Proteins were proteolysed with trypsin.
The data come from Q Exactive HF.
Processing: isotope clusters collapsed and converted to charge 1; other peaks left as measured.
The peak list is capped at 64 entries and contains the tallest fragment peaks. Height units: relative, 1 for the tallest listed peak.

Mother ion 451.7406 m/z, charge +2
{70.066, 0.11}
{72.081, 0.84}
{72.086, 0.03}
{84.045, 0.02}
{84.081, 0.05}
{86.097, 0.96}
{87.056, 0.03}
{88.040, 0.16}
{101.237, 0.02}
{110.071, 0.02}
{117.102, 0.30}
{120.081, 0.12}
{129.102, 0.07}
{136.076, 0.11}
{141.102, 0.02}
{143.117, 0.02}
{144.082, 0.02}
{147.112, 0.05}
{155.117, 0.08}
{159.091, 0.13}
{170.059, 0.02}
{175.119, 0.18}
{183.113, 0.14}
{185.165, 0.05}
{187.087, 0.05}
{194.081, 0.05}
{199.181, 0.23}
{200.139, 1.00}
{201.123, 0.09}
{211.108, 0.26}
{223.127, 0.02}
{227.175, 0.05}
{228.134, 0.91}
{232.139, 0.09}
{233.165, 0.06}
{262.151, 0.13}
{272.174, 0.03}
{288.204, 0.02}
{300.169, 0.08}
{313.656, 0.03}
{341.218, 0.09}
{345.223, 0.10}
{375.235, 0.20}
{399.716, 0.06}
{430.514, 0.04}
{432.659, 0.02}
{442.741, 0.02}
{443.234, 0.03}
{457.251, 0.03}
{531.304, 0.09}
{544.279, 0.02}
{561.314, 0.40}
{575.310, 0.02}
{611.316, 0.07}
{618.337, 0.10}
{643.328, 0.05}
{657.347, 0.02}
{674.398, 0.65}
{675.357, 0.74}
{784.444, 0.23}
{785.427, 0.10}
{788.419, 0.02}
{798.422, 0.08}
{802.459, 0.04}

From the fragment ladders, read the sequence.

The uncharged mass of the precursor at m/z 451.7406 (2+) is 901.467 Da.

Series: y; read from: C-terminus; start: water plus a proton (19.018):
y1 175.119: +156.101 = R
y2 232.139: +57.020 = G
y3 345.223: +113.084 = L/I
y4 531.304: +186.081 = W
y5 618.337: +87.033 = S
y6 675.357: +57.020 = G
What is left from the last y ion to MH+: 227.12 = a gap that could be L/I + N, or Q + V

Reading, N- to C-terminus: {227.12}GSWLGR (unresolved stretches are given as masses). L stands for leucine or isoleucine, which have the same mass.

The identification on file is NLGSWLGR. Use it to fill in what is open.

227.12 = NL (calculated 227.127)
Peptide mass: 901.477 Da (calculated).

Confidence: very likely, 90%
Peak assignments:
- 200.139: a2
- 86.097: imm L/I
- 228.134: b2
- 675.357: y6
- 211.108: b2-NH3
- 175.119: y1
- 159.091: imm W
- 345.223: y3
- 618.337: y5
- 232.139: y2
- 531.304: y4
- 300.169: WL internal
- 87.056: a1
- 443.234: precursor-NH3++
- 272.174: WL-CO internal
- 657.347: y6-H2O
- 442.741: precursor-H2O++